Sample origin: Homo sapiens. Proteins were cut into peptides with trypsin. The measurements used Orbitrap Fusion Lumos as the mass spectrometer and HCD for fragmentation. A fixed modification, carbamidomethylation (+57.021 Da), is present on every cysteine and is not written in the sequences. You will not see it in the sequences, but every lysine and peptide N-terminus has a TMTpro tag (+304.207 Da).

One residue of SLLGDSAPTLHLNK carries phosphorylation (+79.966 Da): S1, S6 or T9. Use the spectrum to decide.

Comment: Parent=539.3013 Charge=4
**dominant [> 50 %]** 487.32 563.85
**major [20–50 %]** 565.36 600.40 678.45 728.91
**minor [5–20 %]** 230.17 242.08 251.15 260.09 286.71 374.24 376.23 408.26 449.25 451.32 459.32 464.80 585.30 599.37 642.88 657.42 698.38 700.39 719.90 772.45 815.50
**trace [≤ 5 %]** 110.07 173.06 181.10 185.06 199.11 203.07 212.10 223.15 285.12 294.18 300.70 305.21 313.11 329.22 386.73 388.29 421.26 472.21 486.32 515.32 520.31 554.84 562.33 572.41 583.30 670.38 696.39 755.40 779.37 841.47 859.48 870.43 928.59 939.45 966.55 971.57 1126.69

Modified at S1: S(ph)LLGDSAPTLHLNK. What is seen for b2 at 585.30, y9²⁺ at 642.88 and y11²⁺ at 728.91 fits S1 and does not fit S6. y7²⁺ at 563.85, y9²⁺ at 642.88 and y11²⁺ at 728.91 can be matched with the modification on S1, but not with it on T9.

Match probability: 99%
Identified fragments:
m/z 110.07: imm(H)
m/z 173.06: internal-GD
m/z 181.10: internal-PT-H2O
m/z 185.06: internal-DS-H2O
m/z 199.11: internal-PT
m/z 203.07: internal-DS
m/z 223.15: internal-LH-CO
m/z 242.08: internal-GDS-H2O
m/z 251.15: internal-LH
m/z 260.09: internal-GDS
m/z 305.21: intact tag
m/z 376.23: y7³⁺
m/z 408.26: y4²⁺
m/z 449.25: internal-PTLH
m/z 451.32: y1
m/z 464.80: y5²⁺
m/z 472.21: b1
m/z 487.32: b2-H3PO4
m/z 515.32: y6²⁺
m/z 554.84: y7-H2O²⁺
m/z 562.33: internal-PTLHL
m/z 563.85: y7²⁺
m/z 565.36: y2
m/z 585.30: b2
m/z 599.37: y8²⁺
m/z 600.40: b3-H3PO4
m/z 642.88: y9²⁺
m/z 657.42: b4-H3PO4
m/z 670.38: a3
m/z 678.45: y3
m/z 698.38: b3
m/z 700.39: y10²⁺
m/z 719.90: y11-H2O²⁺
m/z 728.91: y11²⁺
m/z 755.40: b4
m/z 772.45: b5-H3PO4
m/z 815.50: y4
m/z 859.48: b6-H3PO4
m/z 870.43: b5
m/z 928.59: y5
m/z 939.45: b6-H2O
m/z 1126.69: y7